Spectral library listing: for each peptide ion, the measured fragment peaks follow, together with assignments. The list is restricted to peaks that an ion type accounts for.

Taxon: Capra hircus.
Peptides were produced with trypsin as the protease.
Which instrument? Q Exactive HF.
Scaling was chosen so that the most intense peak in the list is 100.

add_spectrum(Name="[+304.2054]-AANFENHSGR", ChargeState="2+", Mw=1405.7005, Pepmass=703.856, MZ=np.array([110.071,175.119,225.098,232.141,252.110,319.173,348.251,376.246,447.287,456.232,553.248,561.328,570.273,699.314,837.438,846.390,943.399,951.475,960.435,1031.466]), RelativeIntensity=np.array([72,39,14,15,19,22,17,100,17,29,30,34,55,19,14,20,18,25,32,79]), ann=["immonium H","y1","int(HS)","y2","int(NH)","y3","a1","b1","b2","y4","y5-NH3","b3","y5","y6","b5","y7","y8-NH3","b6","y8","y9"])
Assignment confidence: very high

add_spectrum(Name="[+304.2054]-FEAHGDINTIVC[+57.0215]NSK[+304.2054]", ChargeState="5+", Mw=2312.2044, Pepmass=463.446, MZ=np.array([110.071,133.043,232.112,260.107,305.210,310.115,381.152,395.212,398.202,423.722,451.314,472.233,481.236,537.780,538.358,581.319,594.798,635.362,636.318,645.322,652.365,789.420,961.462]), RelativeIntensity=np.array([35,19,4,7,8,5,4,16,7,10,27,4,100,16,13,18,24,7,14,4,31,5,7]), ann=["immonium H","immonium C(cam)","int(VC[+57.0215]-CO)","int(VC[+57.0215])","intact tag","int(HGD)","int(AHGD)","b4^2","y4-NH3^2","b5^2","y1","b6-H2O^2","b6^2","b7^2","y2","b2","b8^2","y3-NH3","b9-H2O^2","b9^2","b3","b4","b6"])
Assignment confidence: very high

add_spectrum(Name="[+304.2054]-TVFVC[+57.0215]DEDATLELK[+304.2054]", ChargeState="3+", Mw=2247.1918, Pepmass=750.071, MZ=np.array([405.106,406.257,451.314,487.316,505.325,564.398,652.396,693.446,911.488,1026.519]), RelativeIntensity=np.array([24,32,66,19,73,61,100,23,31,39]), ann=["int(C[+57.0215]DE)","b1","y1","b2-H2O","b2","y2","b3","y3","b5","b6"])
Assignment confidence: very high